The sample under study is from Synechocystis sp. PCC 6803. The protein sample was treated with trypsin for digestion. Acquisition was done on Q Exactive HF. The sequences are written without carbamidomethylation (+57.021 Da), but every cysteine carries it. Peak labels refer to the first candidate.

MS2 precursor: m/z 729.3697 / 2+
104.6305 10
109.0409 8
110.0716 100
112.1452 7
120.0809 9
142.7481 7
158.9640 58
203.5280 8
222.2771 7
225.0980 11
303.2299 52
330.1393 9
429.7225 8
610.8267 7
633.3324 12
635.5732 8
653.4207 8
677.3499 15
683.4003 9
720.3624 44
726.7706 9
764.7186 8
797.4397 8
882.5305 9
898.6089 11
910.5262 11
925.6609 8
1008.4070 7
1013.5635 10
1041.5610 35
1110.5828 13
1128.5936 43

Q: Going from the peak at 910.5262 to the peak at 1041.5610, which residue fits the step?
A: Observed 131.0348, residue mass 131.0405, matched to methionine (M).

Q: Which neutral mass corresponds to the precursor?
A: Evaluating 2 × (m/z − 1.00728) gives 1456.725 Da.

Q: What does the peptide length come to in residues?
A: The peptide has 12 residues.

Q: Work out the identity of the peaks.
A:
  330.1393 y3
  683.4003 b5
  797.4397 b6
  910.5262 b7
  1041.5610 b8
  1128.5936 b9
  633.3324 b10(2+)
  1110.5828 b9-H2O
  882.5305 a7
  1013.5635 a8
  720.3624 parent-H2O(2+)
  225.0980 int SH
  110.0716 immonium H

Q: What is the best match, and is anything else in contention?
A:
1. RWQVINIMSHSS: 0.99

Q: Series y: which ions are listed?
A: y3.